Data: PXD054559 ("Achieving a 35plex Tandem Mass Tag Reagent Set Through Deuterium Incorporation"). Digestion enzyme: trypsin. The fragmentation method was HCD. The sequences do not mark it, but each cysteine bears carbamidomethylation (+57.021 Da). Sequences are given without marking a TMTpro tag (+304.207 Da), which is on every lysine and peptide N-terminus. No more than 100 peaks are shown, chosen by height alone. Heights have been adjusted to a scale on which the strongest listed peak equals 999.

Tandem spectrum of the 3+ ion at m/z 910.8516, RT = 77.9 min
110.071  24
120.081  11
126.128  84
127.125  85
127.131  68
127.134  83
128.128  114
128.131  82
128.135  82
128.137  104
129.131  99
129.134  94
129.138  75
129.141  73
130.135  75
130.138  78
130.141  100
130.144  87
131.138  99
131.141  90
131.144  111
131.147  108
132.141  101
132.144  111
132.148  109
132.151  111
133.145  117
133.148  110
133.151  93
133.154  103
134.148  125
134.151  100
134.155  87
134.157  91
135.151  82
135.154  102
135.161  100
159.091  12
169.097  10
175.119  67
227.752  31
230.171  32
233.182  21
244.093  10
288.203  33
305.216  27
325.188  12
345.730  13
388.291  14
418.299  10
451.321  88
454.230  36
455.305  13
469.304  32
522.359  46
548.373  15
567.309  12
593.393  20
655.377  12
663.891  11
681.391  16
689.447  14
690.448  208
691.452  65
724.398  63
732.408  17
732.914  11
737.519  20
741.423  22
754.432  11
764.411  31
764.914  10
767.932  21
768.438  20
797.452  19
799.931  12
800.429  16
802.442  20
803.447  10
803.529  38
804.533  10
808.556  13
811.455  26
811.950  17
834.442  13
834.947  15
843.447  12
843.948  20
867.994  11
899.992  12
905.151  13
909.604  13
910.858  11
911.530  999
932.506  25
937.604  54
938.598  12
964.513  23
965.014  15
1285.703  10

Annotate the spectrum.
y(1) +K (451.321) | y(2) +A (522.359) | y(3) +A (593.393) | y(4) +P (690.448) | y(4)++ (345.730) | y(5) +L (803.529) | b(1) +K (737.519) | b(2) +A (808.556) | b(3) +E (937.604) | b(3)++ (469.304) | b(6)++ +PM(ox)Q (655.377) | b(7)++ +W(diox) (764.411) | b(8)++ +A (799.931) | b(9)++ +S (843.447) | b(10)++ +L (899.992) | b(11)++ +E (964.513) | b(9)-H2O++ (834.442) | parent+++ (910.858) | int PA (169.097) | imm(W) (159.091) | whole tag (305.216) | reporter ion (126.128) | reporter ion (127.125) | reporter ion (127.131) | reporter ion (127.134) | reporter ion (128.128) | reporter ion (128.131) | reporter ion (128.135) | reporter ion (128.137) | reporter ion (129.131) | reporter ion (129.134) | reporter ion (129.138) | reporter ion (129.141) | reporter ion (130.135) | reporter ion (130.138) | reporter ion (130.141) | reporter ion (130.144) | reporter ion (131.138) | reporter ion (131.141) | reporter ion (131.144) | reporter ion (131.147) | reporter ion (132.141) | reporter ion (132.144) | reporter ion (132.148) | reporter ion (132.151) | reporter ion (133.145) | reporter ion (133.148) | reporter ion (133.151) | reporter ion (133.154) | reporter ion (134.148) | reporter ion (134.151) | reporter ion (134.155) | reporter ion (134.157) | reporter ion (135.151) | reporter ion (135.154) | reporter ion (135.161) | y(4) iso1 (691.452) | b(7)++ iso1 (764.914) | b(8)++ iso1 (800.429) | y(5) iso1 (804.533) | b(9)-H2O++ iso1 (834.947) | b(9)++ iso1 (843.948) | b(11)++ iso1 (965.014)

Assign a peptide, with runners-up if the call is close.
  KAEPM(ox)QW(diox)ASLELPAAK	fairly high

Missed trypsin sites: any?
Yes; the enzyme missed 1, after K1.

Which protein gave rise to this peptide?
Cysteine and histidine-rich domain-containing protein 1 (CHORDC1, Q9UHD1), residues 306 to 321.

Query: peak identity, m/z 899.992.
The annotation at m/z 899.992 is b(10)++, which stands for the first 10 residues (KAEPMQWASL), charge 2+.